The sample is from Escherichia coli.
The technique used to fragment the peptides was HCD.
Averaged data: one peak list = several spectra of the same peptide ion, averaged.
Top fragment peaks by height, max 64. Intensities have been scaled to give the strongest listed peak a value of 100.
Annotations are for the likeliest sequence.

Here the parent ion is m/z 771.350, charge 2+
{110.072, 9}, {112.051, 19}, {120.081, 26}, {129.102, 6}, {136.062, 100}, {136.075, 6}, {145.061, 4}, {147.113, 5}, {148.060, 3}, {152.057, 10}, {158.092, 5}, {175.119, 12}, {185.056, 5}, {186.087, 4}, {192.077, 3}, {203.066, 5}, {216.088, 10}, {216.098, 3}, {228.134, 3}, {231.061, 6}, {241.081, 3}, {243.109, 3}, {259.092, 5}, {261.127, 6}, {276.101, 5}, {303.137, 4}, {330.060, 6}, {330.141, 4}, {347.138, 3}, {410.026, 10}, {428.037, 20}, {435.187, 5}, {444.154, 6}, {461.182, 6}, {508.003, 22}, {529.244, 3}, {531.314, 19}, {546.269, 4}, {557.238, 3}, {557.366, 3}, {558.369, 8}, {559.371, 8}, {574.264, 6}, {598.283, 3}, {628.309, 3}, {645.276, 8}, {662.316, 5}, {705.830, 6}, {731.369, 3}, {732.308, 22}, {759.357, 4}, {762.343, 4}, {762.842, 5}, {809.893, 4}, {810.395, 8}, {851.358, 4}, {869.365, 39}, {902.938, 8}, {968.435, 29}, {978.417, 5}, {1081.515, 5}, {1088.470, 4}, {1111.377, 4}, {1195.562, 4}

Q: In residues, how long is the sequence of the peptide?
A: The peptide has 14 residues.

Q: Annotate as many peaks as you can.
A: 175.119 -> y1, 645.276 -> y5, 732.308 -> y6, 869.365 -> y7, 435.187 -> y7^2+, 968.435 -> y8, 1081.515 -> y9, 1195.562 -> y10, 598.283 -> y10^2+, 662.316 -> y12^2+, 705.830 -> y13^2+, 276.101 -> b3, 347.138 -> b4, 461.182 -> b5, 574.264 -> b6, 810.395 -> b8, 158.092 -> y1-17, 851.358 -> y7-18, 444.154 -> b5-17, 557.238 -> b6-17, 546.269 -> a6, 762.343 -> prec-18^2+, 762.842 -> prec-17^2+, 216.098 -> SGA internal, 243.109 -> GAN internal, 330.141 -> SGAN internal, 110.072 -> imm H, 136.075 -> imm Y

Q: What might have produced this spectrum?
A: MSGANIVHSGY(ph)GLR 0.99